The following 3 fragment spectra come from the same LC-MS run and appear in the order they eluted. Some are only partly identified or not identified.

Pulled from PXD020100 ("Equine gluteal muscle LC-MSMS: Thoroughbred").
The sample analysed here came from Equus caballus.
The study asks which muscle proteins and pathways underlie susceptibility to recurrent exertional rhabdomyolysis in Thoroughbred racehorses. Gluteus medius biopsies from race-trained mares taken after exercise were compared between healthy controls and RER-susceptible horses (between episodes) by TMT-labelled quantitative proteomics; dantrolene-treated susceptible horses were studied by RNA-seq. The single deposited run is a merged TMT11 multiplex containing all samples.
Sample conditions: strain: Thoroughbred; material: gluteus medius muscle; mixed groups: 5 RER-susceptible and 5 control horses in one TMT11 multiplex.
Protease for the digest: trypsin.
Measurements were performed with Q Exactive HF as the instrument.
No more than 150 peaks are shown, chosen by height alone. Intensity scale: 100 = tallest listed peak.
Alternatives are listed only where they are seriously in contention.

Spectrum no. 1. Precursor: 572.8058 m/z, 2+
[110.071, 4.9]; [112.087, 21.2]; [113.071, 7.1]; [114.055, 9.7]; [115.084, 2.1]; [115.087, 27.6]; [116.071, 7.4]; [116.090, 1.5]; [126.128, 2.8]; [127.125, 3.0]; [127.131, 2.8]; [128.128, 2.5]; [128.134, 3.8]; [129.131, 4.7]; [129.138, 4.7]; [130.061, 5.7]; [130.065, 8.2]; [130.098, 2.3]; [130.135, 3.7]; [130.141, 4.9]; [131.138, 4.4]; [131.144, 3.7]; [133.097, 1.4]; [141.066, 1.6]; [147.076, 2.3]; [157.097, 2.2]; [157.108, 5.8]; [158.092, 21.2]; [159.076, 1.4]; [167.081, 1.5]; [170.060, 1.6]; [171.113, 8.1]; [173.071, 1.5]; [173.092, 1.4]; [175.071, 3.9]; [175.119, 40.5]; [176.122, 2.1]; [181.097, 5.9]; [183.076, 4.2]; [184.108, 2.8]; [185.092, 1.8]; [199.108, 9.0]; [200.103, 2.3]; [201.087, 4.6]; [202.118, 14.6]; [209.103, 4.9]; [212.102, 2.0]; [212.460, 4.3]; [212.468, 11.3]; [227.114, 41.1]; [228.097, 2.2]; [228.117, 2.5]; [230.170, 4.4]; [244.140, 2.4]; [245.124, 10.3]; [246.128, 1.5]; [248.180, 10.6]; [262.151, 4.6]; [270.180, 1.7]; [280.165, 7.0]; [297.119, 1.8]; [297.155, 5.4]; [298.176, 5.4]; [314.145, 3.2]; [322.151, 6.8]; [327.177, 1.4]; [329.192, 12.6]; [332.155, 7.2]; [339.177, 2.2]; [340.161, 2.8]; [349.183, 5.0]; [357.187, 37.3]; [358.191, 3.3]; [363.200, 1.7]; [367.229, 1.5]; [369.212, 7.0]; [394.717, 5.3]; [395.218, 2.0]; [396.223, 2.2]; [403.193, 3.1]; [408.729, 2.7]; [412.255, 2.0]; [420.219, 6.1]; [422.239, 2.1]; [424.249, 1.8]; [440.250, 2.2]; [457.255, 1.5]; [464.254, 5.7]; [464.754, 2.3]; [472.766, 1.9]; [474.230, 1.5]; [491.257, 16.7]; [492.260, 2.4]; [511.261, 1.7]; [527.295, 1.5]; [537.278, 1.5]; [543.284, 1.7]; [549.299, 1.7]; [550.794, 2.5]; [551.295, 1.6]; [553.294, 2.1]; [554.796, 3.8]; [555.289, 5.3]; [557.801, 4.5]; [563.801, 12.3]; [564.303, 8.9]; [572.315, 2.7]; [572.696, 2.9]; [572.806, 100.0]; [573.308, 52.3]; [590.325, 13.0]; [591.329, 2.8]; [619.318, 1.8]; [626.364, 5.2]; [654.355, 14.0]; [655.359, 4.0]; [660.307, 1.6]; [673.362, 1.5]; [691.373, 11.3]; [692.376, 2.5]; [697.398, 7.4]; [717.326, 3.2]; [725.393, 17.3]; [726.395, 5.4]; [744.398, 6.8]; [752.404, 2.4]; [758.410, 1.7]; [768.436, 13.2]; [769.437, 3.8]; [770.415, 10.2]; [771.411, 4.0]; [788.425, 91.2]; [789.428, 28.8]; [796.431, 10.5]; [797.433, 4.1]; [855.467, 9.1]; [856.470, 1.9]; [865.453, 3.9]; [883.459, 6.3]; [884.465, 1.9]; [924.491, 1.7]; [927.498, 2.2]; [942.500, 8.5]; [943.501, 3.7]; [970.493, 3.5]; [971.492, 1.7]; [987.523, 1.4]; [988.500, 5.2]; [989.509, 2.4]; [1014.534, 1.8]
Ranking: unknown

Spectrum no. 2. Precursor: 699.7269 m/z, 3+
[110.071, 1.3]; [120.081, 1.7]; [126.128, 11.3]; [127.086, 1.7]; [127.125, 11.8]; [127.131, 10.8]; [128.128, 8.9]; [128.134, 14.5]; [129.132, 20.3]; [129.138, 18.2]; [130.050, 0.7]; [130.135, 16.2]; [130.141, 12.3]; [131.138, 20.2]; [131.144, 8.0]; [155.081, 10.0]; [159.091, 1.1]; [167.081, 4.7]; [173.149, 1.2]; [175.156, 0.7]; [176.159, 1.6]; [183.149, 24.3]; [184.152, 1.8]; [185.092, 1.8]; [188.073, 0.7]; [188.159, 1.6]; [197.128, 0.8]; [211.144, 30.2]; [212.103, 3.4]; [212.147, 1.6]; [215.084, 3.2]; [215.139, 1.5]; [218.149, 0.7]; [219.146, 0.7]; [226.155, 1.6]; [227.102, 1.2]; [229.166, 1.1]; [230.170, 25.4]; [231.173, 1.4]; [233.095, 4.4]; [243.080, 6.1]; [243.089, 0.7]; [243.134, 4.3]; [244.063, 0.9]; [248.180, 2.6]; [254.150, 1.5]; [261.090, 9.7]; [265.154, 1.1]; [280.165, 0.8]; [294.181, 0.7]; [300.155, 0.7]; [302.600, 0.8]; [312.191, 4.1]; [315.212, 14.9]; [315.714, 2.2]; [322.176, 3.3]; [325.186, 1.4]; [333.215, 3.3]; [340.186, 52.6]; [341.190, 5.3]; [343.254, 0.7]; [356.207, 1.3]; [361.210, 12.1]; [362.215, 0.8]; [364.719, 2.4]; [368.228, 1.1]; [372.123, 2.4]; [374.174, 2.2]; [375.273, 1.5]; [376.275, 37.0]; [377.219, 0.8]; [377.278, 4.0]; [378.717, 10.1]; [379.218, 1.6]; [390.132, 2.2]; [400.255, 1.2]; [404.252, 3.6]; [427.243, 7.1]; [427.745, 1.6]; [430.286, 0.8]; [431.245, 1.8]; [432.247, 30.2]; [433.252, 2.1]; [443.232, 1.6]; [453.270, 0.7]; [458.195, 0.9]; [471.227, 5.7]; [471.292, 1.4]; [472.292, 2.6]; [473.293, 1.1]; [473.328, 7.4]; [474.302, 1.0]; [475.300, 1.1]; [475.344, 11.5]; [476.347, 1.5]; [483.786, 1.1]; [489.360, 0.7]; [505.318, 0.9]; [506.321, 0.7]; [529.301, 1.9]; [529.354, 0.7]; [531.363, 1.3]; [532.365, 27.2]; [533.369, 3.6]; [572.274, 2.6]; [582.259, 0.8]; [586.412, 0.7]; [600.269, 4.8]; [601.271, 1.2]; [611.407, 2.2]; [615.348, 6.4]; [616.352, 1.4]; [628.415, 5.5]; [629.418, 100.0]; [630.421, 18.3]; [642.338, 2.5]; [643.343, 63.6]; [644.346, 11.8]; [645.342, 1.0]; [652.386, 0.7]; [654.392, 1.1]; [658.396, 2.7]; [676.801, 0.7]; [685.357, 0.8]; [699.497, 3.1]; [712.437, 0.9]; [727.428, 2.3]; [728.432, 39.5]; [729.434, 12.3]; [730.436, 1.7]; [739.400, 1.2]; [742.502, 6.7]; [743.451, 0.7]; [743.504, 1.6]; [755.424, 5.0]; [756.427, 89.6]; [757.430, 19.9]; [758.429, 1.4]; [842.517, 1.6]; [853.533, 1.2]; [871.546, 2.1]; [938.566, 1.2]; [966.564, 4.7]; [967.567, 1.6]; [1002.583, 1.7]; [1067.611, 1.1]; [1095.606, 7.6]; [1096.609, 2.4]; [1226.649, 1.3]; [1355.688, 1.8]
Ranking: unassigned

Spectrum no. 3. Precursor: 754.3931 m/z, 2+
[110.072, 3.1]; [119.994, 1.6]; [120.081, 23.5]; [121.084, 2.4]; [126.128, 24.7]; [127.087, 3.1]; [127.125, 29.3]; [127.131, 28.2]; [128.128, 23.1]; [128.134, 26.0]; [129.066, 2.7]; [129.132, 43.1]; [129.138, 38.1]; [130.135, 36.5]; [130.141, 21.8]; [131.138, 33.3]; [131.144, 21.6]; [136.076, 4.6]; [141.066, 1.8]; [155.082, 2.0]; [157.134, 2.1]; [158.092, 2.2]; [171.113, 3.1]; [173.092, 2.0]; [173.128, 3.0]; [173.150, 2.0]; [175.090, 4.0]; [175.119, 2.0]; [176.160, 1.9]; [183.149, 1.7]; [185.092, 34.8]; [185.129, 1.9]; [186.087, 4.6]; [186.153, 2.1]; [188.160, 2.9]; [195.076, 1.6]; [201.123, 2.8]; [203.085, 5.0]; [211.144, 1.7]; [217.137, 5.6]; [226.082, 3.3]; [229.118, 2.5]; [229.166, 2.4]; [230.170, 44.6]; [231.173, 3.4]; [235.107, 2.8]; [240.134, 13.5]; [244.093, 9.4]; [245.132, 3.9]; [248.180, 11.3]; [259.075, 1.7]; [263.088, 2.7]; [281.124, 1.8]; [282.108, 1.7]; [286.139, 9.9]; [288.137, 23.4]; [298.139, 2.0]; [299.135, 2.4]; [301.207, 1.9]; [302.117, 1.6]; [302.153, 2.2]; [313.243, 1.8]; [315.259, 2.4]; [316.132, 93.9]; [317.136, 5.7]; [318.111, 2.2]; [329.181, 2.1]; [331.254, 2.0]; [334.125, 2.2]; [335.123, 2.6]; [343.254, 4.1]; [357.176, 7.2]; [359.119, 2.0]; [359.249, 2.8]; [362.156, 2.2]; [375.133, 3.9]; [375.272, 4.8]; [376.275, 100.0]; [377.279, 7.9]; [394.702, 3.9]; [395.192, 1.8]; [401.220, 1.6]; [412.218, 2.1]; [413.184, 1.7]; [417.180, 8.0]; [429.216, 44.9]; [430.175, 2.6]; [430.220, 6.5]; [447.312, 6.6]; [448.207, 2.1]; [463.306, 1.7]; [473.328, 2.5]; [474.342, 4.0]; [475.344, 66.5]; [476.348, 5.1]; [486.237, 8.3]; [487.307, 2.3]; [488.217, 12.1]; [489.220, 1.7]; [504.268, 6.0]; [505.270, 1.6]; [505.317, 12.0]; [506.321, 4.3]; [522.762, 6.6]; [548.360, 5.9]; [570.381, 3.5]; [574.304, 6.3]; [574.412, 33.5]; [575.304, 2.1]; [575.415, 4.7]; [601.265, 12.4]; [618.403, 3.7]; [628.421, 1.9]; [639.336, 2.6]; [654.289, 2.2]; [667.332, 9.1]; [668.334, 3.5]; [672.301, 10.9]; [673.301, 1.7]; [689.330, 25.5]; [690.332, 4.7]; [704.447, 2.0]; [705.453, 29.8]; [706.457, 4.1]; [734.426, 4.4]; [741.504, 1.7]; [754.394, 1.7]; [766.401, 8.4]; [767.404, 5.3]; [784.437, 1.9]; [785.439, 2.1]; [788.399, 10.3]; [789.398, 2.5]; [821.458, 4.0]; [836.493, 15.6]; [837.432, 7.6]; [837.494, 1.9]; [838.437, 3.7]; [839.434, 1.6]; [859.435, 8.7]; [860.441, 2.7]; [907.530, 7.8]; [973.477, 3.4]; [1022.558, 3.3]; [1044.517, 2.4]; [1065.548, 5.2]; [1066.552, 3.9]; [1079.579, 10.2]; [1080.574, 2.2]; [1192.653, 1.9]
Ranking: no reliable match